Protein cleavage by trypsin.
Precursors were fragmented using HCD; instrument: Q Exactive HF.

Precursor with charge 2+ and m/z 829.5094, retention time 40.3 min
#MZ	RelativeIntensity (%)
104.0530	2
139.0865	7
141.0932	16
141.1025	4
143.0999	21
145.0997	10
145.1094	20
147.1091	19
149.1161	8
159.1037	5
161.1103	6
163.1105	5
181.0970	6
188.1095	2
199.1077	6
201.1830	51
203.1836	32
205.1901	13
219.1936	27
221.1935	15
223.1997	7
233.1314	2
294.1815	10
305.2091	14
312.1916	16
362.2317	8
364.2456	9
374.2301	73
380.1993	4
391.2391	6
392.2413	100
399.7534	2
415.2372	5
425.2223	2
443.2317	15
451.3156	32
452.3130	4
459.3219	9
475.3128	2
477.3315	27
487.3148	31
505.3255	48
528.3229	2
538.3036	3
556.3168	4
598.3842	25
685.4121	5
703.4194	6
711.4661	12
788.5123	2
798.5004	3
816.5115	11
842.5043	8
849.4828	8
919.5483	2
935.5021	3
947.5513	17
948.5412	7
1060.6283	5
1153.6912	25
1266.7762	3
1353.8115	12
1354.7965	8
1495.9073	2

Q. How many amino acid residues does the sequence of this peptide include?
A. The peptide has 9 residues.

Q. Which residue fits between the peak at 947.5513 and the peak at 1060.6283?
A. For a gap of 113.0770, the match is leucine or isoleucine (L/I), with residue mass 113.0841.

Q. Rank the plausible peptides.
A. (+304.21)-SIPTLMIFK(+304.21) (confidence 0.99)

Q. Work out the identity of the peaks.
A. 451.3156 = y1, 598.3842 = y2, 711.4661 = y3, 842.5043 = y4, 1153.6912 = y7, 1266.7762 = y8, 392.2413 = b1, 505.3255 = b2, 703.4194 = b4, 816.5115 = b5, 947.5513 = b6, 1060.6283 = b7, 487.3148 = b2-H2O, 685.4121 = b4-H2O, 798.5004 = b5-H2O, 364.2456 = a1, 477.3315 = a2, 788.5123 = a5, 919.5483 = a6, 181.0970 = internal PT-H2O, 199.1077 = internal PT, 294.1815 = internal IPT-H2O, 312.1916 = internal IPT, 443.2317 = internal PTLM, 556.3168 = internal PTLMI, 104.0530 = Imm-M, 305.2091 = intact tag